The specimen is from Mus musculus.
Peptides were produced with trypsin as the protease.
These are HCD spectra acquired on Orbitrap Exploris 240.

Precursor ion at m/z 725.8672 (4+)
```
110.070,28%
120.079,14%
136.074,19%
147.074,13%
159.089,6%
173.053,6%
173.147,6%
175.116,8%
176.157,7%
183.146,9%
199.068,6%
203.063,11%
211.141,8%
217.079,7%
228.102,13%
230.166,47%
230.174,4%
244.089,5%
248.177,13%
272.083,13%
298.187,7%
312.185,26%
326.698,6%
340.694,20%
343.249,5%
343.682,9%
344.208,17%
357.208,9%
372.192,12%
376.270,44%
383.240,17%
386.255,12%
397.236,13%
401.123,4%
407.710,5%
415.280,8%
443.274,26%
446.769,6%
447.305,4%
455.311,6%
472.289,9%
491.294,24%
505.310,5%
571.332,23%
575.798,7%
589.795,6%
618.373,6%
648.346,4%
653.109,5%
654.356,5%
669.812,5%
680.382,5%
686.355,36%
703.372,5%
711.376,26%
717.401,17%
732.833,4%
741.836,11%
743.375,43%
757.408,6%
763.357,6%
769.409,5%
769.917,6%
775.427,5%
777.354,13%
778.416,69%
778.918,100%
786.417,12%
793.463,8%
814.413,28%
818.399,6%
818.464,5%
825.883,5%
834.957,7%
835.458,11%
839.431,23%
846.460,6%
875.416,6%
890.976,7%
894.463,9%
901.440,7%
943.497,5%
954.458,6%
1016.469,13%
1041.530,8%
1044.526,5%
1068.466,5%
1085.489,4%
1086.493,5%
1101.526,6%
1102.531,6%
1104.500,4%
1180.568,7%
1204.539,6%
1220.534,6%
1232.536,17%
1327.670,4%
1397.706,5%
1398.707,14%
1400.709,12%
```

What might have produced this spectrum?
(tmt)-NVQDGASDSEIPK(tmt)FDGAGYDK(tmt)
How sure: confident

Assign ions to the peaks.
376.270 [y_1], 491.294 [y_2], 654.356 [y_3], 711.376 [y_4], 839.431 [y_6], 954.458 [y_7], 1101.526 [y_8], 778.416 [y_10(2+)], 834.957 [y_11(2+)], 344.208 [b_1], 443.274 [b_2], 571.332 [b_3], 686.355 [b_4], 743.375 [b_5], 814.413 [b_6], 901.440 [b_7], 1016.469 [b_8], 1232.536 [b_10], 769.409 [y_10-H2O(2+)], 1085.489 [b_9-H2O], 415.280 [a_2], 786.417 [a_6], 1204.539 [a_10], 244.089 [int(DGA)], 717.401 [int(PK(tmt)FD)], 120.079 [imm(F)], 136.074 [imm(Y)], 230.166 [intact tag], 769.917 [y_10-H2O(2+)+i], 778.918 [y_10(2+)+i], 835.458 [y_11(2+)+i], 1086.493 [b_9-H2O+i], 1102.531 [y_8+i]

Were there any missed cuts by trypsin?
missed=1; after K13.

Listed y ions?
y1, y2, y3, y4, y6, y7, y8, y10 and y11.

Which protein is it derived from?
Katanin p60 ATPase-containing subunit A-like 1 (Katnal1, Q8K0T4), residues 166 to 186.